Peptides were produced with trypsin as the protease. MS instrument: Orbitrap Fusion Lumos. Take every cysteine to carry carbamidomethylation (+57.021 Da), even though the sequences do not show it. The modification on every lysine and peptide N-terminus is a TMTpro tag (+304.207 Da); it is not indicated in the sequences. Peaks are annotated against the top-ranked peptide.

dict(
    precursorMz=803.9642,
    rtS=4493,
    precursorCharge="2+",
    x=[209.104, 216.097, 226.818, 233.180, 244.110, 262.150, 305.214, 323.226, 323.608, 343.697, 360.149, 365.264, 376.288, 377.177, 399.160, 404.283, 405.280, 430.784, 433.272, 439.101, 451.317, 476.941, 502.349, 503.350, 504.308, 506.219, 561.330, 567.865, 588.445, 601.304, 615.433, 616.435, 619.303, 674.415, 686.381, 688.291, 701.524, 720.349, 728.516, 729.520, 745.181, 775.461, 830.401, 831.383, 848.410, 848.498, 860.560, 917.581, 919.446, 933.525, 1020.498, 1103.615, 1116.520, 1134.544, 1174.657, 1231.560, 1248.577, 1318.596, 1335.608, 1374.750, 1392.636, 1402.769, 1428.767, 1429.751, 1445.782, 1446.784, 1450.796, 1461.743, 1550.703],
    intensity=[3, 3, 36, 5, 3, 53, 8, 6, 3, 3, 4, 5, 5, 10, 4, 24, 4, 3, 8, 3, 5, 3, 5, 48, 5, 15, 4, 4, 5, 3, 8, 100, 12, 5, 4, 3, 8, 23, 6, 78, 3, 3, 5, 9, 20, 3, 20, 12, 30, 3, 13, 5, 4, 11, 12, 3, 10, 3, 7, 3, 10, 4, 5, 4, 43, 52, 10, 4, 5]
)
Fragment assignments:
- y10, 1103.615
- y11 +A, 1174.657
- b1 +Q, 433.272
- b2 +A, 504.308
- b3 +G, 561.330
- b4 +I, 674.415
- b5 +T, 775.461
- a1, 405.280
- intact tag, 305.214
Sequence: QAGITWSGTLLR (fairly high)
Modified residues: only the fixed ones
Molecular formula: C66[13C]7H120N18[15N]2O20
Monoisotopic mass: 1605.9163 Da
Mass error: -1.5 ppm
Explained intensity: 6%
Cleavages seen: 5 of 11
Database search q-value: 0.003
Likely interfering peptide: VVLIMGTGSNNTAQTIEDSR, 3+, precursor 804.09. Ions: y2 262.150, y3 377.177, b2 503.350, y4 506.219, b3 616.435, y5 619.303, y6 720.349, b4 729.520, y7 848.410, b5 860.560, b6 917.581, y8 919.446, y9 1020.498, y11 1248.577, y12 1335.608, y13 1392.636, y15 1550.703